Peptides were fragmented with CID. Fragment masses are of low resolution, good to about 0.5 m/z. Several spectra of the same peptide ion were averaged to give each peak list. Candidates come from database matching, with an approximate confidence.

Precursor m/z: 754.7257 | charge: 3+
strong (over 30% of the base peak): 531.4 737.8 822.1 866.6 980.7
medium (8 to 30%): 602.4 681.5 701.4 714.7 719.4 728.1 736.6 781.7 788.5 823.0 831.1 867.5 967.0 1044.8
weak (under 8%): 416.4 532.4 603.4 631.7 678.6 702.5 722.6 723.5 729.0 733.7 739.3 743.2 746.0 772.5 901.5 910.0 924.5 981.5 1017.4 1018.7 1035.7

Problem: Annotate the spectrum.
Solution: 866.6 (b17²⁺), 822.1 (b16-H2O²⁺), 737.8 (b14²⁺), 531.4 (y4), 980.7 (b19²⁺), 831.1 (b16²⁺), 1044.8 (b20²⁺), 602.4 (y5), 681.5 (b13²⁺), 781.7 (b15²⁺), 788.5 (y7), 701.4 (y6), 772.5 (b15-H2O²⁺), 702.5 (y6 iso1), 603.4 (y5 iso1), 532.4 (y4 iso1), 1035.7 (b20-H2O²⁺), 416.4 (y3)

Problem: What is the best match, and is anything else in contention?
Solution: AHDHFANIAVDAVLSVADLQR (high, 99%)

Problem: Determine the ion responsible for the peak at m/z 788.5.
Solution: At m/z 788.5: y7, corresponding to the last 7 residues (SVADLQR), charge 1+.

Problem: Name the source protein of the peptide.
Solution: T-complex protein 1 subunit epsilon (cct5, Q9UTM4), residues 183 to 203.

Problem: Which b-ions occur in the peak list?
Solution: b13, b14, b15, b16, b17, b19 and b20.

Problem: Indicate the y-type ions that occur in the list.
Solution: y3, y4, y5, y6 and y7.